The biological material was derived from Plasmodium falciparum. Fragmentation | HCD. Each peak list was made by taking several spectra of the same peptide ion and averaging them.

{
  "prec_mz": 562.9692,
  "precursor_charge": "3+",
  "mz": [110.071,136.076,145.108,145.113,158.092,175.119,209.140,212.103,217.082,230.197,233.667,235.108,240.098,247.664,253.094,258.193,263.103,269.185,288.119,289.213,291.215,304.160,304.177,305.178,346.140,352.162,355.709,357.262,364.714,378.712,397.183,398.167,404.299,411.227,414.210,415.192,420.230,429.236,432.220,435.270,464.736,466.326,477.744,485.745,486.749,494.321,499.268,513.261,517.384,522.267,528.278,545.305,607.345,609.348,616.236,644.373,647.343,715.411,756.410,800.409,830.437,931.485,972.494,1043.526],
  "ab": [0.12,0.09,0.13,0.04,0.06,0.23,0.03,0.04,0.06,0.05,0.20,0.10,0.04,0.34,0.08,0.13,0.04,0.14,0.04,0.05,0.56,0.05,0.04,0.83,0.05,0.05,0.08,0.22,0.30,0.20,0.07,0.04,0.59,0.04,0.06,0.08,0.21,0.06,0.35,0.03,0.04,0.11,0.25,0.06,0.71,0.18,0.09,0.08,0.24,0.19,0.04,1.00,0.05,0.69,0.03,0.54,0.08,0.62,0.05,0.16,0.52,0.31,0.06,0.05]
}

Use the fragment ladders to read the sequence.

A neutral mass of 1685.886 Da follows from the precursor at m/z 562.9692 with charge 3+.

y fragments, read from the C-terminus, starting with one water and one proton (19.018):
y1 175.119: +156.101 = R
y2 304.160: +129.041 = E
y3 432.220: +128.060 = Q
y4 545.305: +113.085 = L/I
y5 644.373: +99.068 = V
y6 715.411: +71.038 = A
y7 830.437: +115.026 = D
y8 931.485: +101.048 = T
From the final y ion to the full peptide (MH+): 755.41 = an unresolved gap

b ladder as read from the N-terminus, with a proton (1.007) as the base:
b1 258.193: +257.186 = L/I with the terminal +144.10
b2 357.262: +99.069 = V
b3 494.321: +137.059 = H
b4 609.348: +115.027 = D
b5 756.410: +147.062 = F
b7 972.494: +216.084 = a gap that may be C + L/I, or D + T, or E + S (this step gives no order)
b8 1043.526: +71.032 = A

The match is [iTRAQ4plex]-LVHDFTDAVIQER (calculated mass 1685.886 Da). These steps cannot tell L from I.

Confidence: 99%
Peaks accounted for: {"110.07": "immonium H", "145.11": "whole tag", "158.09": "y1-NH3+", "175.12": "y1+", "217.08": "internal-TD", "230.20": "a1+", "235.11": "internal-DF-CO", "247.66": "b3++", "253.09": "internal-HD", "258.19": "b1+", "263.10": "internal-DF", "288.12": "internal-TDA", "304.16": "y2+", "305.18": "b4++", "352.16": "internal-VHD", "357.26": "b2+", "378.71": "b5++", "414.21": "y3-H2O+", "415.19": "y3-NH3+", "420.23": "b6-H2O++", "429.24": "b6++", "432.22": "y3+", "466.33": "a3+", "477.74": "b7-H2O++", "486.75": "b7++", "494.32": "b3+", "513.26": "b8-H2O++", "522.27": "b8++", "528.28": "y4-NH3+", "545.31": "y4+", "609.35": "b4+", "644.37": "y5+", "715.41": "y6+", "756.41": "b5+", "830.44": "y7+", "931.49": "y8+", "972.49": "b7+", "1043.53": "b8+"}